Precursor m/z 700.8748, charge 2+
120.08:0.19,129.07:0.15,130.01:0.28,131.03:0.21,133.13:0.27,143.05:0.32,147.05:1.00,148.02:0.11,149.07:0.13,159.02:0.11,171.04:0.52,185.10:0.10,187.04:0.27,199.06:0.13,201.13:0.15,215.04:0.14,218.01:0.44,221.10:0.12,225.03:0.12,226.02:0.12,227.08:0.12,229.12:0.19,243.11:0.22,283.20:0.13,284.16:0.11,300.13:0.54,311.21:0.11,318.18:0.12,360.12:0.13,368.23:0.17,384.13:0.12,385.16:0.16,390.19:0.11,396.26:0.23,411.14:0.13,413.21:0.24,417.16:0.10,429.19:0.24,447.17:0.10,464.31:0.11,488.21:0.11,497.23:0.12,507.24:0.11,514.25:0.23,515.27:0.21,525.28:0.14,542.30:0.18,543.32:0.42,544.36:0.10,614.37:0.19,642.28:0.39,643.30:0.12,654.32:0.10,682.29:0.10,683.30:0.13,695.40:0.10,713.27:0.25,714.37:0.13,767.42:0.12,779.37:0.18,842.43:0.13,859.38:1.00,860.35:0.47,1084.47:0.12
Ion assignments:
147.05: y1 +Q
218.01: y2 +A
464.31: y4 +FV
859.38: y9
171.04: b2 +GL
300.13: b3 +E
413.21: b4 +L
542.30: b5 +E
767.42: b8 +PGA
1084.47: b11 +GLF
129.07: y1-H2O
130.01: y1-NH3
447.17: y4-NH3
842.43: y9-NH3
143.05: a2
385.16: a4
514.25: a5
120.08: immonium F
860.35: y9 iso1
Peptide call: GLELEPGAGLFVAQ
Confidence in the match: almost certain, 99%
Modified residues: none; Bond coverage: 9 of 13; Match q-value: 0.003; From protein: Collagen alpha-1(XVIII) chain (COL18A1, P39060); Taxon: Homo sapiens; Observed mass: 1399.735 Da; Termini: one end was not made by the enzyme

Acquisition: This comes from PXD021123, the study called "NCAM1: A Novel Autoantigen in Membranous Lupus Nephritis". Source species: Homo sapiens. Conditions of this sample: material: frozen kidney biopsy tissue; extract: IgG co-immunoprecipitation (protein G beads). Proteolytic enzyme: trypsin. Acquired on Orbitrap Fusion Lumos with HCD. Low-resolution MS/MS; allow 0.5 m/z on fragment masses.